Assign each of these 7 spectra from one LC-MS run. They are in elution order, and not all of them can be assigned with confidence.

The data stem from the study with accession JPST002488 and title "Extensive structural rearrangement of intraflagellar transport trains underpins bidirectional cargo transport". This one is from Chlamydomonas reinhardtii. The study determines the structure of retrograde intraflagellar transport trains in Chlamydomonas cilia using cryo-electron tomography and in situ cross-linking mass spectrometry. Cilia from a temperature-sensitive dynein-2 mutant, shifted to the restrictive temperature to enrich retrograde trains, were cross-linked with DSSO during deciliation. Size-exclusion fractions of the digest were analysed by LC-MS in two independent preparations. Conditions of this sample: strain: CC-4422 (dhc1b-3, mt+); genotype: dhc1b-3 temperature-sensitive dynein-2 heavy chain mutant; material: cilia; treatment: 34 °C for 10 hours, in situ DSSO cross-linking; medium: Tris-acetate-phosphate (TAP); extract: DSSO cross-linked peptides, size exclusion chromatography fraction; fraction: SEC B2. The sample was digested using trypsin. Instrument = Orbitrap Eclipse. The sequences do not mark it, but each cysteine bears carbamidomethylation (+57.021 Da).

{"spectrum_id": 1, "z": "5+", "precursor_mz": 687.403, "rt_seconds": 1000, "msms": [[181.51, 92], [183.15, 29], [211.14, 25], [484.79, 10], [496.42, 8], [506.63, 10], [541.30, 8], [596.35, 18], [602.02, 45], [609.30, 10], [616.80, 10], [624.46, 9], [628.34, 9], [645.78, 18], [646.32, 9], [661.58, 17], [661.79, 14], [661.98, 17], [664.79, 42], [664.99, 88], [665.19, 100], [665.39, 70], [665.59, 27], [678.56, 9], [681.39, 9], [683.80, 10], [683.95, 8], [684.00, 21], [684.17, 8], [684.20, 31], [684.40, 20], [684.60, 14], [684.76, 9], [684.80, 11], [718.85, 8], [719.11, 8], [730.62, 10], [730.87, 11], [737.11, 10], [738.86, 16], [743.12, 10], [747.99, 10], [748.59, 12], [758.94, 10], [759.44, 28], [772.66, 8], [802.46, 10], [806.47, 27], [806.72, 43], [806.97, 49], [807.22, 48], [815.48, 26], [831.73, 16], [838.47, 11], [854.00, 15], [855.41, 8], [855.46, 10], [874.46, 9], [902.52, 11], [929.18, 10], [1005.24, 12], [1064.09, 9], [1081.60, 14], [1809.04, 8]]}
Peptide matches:
  IPPLKVAPQHVKPSHPPIASLLKENLTTAAHK, 60%
Assigned peaks: a2 = 183.15; b2 = 211.14; y17³⁺ = 602.02; y6 = 628.34; y31⁵⁺ = 664.79; y31⁵⁺ isotope = 664.99; y31⁵⁺ 2nd isotope = 665.19; y31⁵⁺ 3rd isotope = 665.39; p-H2O⁵⁺ = 683.80; p-NH3⁵⁺ = 684.00; p-NH3⁵⁺ isotope = 684.20; p-NH3⁵⁺ 2nd isotope = 684.40; p-NH3⁵⁺ 3rd isotope = 684.60; b15-NH3²⁺ = 806.97; b15²⁺ = 815.48; y16²⁺ = 854.00; y8 = 855.46; y17²⁺ = 902.52; y26³⁺ = 929.18

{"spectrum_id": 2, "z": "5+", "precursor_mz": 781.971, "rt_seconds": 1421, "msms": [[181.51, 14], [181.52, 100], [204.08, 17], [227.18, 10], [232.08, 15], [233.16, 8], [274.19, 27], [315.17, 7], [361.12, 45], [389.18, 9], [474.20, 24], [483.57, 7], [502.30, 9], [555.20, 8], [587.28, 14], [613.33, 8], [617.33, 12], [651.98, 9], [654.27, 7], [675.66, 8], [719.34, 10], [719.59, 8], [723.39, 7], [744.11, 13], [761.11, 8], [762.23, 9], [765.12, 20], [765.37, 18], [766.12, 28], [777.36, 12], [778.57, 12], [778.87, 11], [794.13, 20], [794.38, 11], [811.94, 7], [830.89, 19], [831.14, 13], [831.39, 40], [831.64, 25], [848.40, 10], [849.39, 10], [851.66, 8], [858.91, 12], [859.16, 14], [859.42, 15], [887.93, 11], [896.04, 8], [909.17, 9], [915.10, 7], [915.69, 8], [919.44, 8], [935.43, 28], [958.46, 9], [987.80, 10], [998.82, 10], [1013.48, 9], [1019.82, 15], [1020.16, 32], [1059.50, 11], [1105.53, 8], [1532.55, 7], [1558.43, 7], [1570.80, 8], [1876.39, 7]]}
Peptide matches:
  CAELLFDPSPLGHEKGEGIHTM[Oxidation]LHDAVSACDIDVR, 90%
Taxon: Chlamydomonas reinhardtii
Assigned peaks: a2 = 204.08; b2 = 232.08; y2 = 274.19; b3 = 361.12; y6²⁺ = 389.18; b4 = 474.20; y4 = 502.30; b5 = 587.28; y5 = 617.33; b13²⁺ = 719.34; y6 = 777.36; p-NH3⁵⁺ = 778.57; y7 = 848.40; b7 = 849.39; y8 = 935.43; y26³⁺ = 958.46; y18²⁺ = 1013.48; y28³⁺ = 1019.82; b28³⁺ = 1020.16; y10 = 1105.53

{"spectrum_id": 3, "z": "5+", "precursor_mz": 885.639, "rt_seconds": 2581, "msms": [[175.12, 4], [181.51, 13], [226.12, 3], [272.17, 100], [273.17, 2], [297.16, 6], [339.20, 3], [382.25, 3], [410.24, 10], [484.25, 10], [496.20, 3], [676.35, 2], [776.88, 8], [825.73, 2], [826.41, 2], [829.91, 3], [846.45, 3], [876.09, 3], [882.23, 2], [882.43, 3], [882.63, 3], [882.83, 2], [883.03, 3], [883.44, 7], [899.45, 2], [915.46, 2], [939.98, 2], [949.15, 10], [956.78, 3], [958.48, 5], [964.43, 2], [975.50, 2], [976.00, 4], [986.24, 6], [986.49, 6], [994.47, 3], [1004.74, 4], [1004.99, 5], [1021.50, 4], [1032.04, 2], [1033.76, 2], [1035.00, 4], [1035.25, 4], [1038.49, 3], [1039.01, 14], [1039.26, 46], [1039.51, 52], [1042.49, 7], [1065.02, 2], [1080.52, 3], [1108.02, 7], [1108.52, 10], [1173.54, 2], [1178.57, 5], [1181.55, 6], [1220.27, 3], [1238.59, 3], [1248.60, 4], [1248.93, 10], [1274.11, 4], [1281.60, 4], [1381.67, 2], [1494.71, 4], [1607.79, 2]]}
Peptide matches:
  APQLPNADVDVGYRVWGNDM[Oxidation]FLALNVSNPRPPHPADPDPR, 90%
Taxon: Chlamydomonas reinhardtii
Assigned peaks: y1 = 175.12; y2 = 272.17; b3 = 297.16; int(PQL) = 339.20; a4 = 382.25; b4 = 410.24; y4 = 484.25; int(PADPD) = 496.20; y12²⁺ = 676.35; y14²⁺ = 776.88; y15²⁺ = 826.41; p-NH3⁵⁺ = 882.23; p-NH3⁵⁺ isotope = 882.43; p-NH3⁵⁺ 2nd isotope = 882.63; p-NH3⁵⁺ 3rd isotope = 882.83; y16²⁺ = 883.44; y17²⁺ = 939.98; y18²⁺ = 975.50; y18²⁺ isotope = 976.00; b10 = 1021.50; y19²⁺ = 1032.04; y10-H2O = 1080.52; b20²⁺ = 1108.02; b20²⁺ isotope = 1108.52; b21²⁺ = 1181.55

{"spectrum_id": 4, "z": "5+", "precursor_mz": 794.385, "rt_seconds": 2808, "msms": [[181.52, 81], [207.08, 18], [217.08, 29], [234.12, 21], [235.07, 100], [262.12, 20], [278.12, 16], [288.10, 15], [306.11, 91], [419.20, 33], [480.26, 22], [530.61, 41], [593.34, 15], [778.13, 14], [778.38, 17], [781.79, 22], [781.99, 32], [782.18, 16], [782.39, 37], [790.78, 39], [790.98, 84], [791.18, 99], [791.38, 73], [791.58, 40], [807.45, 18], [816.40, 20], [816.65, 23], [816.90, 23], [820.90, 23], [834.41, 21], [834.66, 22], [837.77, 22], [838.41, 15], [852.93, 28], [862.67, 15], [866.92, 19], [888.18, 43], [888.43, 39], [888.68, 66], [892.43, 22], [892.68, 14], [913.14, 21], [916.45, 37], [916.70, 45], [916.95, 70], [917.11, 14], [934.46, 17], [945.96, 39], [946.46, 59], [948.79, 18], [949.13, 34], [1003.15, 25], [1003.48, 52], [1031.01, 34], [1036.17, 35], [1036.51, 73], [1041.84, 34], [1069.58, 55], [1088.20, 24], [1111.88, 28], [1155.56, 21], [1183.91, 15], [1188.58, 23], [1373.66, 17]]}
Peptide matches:
  M[Oxidation]SALSEAGVVYVMTHDSIGLGEDGPTHQPIEHLASFR, 90%
Taxon: Chlamydomonas reinhardtii
Assigned peaks: a2 = 207.08; b2 = 235.07; a3 = 278.12; b3-H2O = 288.10; b3 = 306.11; b4 = 419.20; y4 = 480.26; y14³⁺ = 530.61; y5 = 593.34; p-H2O⁵⁺ = 790.78; p-NH3⁵⁺ = 790.98; p-NH3⁵⁺ isotope = 791.18; p-NH3⁵⁺ 2nd isotope = 791.38; p-NH3⁵⁺ 3rd isotope = 791.58; y23³⁺ = 838.41; y15²⁺ = 852.93; y17²⁺ = 945.96; y17²⁺ isotope = 946.46; y26³⁺ = 948.79; y26³⁺ isotope = 949.13; y27³⁺ = 1003.15; y27³⁺ isotope = 1003.48; y19²⁺ = 1031.01; y28³⁺ = 1036.17; y28³⁺ isotope = 1036.51; y9 = 1069.58; y30³⁺ = 1088.20; y31³⁺ = 1111.88; y33³⁺ = 1183.91; y22²⁺ = 1188.58

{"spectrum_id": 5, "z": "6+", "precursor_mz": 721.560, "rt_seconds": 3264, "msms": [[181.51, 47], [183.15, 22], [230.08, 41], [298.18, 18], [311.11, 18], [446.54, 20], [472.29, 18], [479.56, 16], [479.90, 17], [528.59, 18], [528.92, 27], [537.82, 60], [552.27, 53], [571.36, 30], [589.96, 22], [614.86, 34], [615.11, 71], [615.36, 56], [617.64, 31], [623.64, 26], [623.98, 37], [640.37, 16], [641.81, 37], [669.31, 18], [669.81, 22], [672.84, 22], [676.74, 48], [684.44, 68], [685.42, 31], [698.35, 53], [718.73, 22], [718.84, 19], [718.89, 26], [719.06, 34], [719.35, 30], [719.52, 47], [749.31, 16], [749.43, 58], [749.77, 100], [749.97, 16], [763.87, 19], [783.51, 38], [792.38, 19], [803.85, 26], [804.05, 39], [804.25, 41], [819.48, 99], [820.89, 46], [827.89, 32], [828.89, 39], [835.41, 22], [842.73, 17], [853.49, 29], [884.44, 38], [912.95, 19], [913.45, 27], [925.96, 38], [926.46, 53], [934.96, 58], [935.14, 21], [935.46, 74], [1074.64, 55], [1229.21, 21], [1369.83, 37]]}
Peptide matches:
  YM[Oxidation]FGPHPIPGSHVFALTPLSMGFVNLKPVVPGHVLVSPLR, 90%
Taxon: Chlamydomonas reinhardtii
Assigned peaks: int(PLS) = 298.18; b2 = 311.11; b12³⁺ = 446.54; y4 = 472.29; b13³⁺ = 479.56; b13³⁺ isotope = 479.90; b14³⁺ = 528.59; b14³⁺ isotope = 528.92; y10²⁺ = 537.82; b15³⁺ = 552.27; y5 = 571.36; b16³⁺ = 589.96; b17³⁺ = 623.64; b17³⁺ isotope = 623.98; b12²⁺ = 669.31; b12²⁺ isotope = 669.81; y19³⁺ = 676.74; y6 = 684.44; y13²⁺ = 685.42; p-NH3⁶⁺ = 718.73; b13²⁺ = 718.84; p-NH3⁶⁺ isotope = 718.89; p-NH3⁶⁺ 2nd isotope = 719.06; b6 = 749.31; y21³⁺ = 749.43; y21³⁺ isotope = 749.77; y7 = 783.51; b14²⁺ = 792.38; y23³⁺ = 819.48; b15²⁺ = 827.89; b16²⁺ = 884.44; b17-H2O²⁺ = 925.96; b17-H2O²⁺ isotope = 926.46; b17²⁺ = 934.96; b17²⁺ isotope = 935.46; y10 = 1074.64; y13 = 1369.83

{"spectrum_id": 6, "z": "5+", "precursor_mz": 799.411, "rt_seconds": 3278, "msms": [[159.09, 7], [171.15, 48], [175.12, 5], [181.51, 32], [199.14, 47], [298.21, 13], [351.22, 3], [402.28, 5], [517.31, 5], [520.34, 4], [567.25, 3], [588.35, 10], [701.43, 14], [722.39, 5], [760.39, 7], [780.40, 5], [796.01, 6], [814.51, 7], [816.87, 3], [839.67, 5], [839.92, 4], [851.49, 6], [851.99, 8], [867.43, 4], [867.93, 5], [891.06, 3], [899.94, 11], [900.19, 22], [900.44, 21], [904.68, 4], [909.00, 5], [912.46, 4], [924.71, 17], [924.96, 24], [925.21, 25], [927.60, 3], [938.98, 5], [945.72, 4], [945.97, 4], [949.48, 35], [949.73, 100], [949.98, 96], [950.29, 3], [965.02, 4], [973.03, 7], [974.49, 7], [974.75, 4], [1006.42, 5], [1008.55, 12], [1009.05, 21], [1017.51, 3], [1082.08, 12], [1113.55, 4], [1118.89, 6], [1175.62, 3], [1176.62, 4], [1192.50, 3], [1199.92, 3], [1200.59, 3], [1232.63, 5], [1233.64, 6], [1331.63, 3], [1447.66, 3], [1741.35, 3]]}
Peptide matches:
  VVVVNQPEHAAAEGQDWFAQDVGREGFELLLADVKR, 90%
Taxon: Chlamydomonas reinhardtii
Assigned peaks: imm W = 159.09; a2 = 171.15; y1 = 175.12; b2 = 199.14; b3 = 298.21; y6²⁺ = 351.22; y3 = 402.28; y4 = 517.31; y5 = 588.35; y6 = 701.43; p-NH3⁵⁺ = 796.01; y7 = 814.51; y15²⁺ = 851.49; y15²⁺ isotope = 851.99; y16²⁺ = 909.00; y8 = 927.60; y17²⁺ = 973.03; y18²⁺ = 1008.55; y18²⁺ isotope = 1009.05; y19²⁺ = 1082.08; y30³⁺ = 1118.89; y21²⁺ = 1232.63

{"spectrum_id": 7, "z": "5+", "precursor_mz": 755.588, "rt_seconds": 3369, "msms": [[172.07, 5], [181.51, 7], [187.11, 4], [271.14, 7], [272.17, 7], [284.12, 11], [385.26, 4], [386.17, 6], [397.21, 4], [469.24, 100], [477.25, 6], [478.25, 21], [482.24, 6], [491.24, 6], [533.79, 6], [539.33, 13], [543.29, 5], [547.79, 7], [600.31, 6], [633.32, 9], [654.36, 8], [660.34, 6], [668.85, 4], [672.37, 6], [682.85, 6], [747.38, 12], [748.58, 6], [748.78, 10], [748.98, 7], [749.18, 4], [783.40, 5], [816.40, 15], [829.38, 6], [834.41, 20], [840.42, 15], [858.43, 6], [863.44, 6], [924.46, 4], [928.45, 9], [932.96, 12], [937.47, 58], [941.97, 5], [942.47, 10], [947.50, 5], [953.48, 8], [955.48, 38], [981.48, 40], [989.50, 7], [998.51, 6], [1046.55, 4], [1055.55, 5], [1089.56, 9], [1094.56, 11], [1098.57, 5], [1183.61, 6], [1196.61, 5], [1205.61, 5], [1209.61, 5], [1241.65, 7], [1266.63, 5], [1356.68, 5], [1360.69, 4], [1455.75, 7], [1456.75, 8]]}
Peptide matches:
  GRDTLGFSFLNGVDVSLLGTEGHTVFVPGEDTALPR, 90%
Taxon: Chlamydomonas reinhardtii
Assigned peaks: int(NG) = 172.07; int(VS) = 187.11; int(NGV) = 271.14; y2 = 272.17; int(PGE) = 284.12; y3 = 385.26; int(NGVD) = 386.17; y9-H2O²⁺ = 469.24; y9²⁺ = 478.25; b9-H2O²⁺ = 482.24; b9²⁺ = 491.24; y5-H2O = 539.33; b5 = 543.29; b10²⁺ = 547.79; b6 = 600.31; b12²⁺ = 633.32; y6-H2O = 654.36; y6 = 672.37; b13²⁺ = 682.85; b7 = 747.38; y7-H2O = 783.40; b8-H2O = 816.40; b8 = 834.41; y8-H2O = 840.42; y8 = 858.43; y18-H2O²⁺ = 932.96; y9-H2O = 937.47; y18²⁺ = 941.97; y18²⁺ isotope = 942.47; a9 = 953.48; y9 = 955.48; b9 = 981.48; y19-H2O²⁺ = 989.50; y19²⁺ = 998.51; y21-H2O²⁺ = 1089.56; b10 = 1094.56; y21²⁺ = 1098.57; y11-H2O = 1183.61; y23-H2O²⁺ = 1196.61; y23²⁺ = 1205.61; b26²⁺ = 1360.69